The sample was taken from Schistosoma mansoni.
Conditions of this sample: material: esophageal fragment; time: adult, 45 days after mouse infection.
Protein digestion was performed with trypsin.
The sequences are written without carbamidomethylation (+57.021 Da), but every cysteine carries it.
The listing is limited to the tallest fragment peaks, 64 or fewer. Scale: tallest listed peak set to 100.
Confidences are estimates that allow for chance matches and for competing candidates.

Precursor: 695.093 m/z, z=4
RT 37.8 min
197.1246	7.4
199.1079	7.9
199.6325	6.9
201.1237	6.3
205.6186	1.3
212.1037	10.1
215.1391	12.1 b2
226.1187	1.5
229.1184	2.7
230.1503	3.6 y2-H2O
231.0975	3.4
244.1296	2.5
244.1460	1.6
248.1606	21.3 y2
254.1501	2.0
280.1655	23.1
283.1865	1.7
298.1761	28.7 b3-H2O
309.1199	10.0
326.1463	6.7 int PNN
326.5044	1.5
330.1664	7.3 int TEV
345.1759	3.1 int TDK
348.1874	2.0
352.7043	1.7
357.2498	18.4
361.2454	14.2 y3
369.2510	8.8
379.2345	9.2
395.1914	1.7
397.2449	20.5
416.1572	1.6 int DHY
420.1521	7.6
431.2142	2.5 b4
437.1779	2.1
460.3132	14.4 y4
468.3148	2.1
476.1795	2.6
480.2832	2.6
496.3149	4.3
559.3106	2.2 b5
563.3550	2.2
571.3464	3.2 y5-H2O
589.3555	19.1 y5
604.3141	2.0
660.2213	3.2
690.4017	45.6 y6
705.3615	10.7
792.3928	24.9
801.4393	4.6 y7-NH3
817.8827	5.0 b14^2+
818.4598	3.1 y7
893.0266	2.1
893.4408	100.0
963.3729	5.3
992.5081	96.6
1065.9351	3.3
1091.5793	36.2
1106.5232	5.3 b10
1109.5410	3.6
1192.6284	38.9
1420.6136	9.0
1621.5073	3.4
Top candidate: ITTDKTTTEDHYDIPNNQTEVLTK
Assignment confidence: good
Elemental formula: C118H189N31O46
Observed mass: 2776.343 Da
Order taken from the database: I1-T2, T3-D4, T6-D10, H11-I14, P15-N17, T23-K24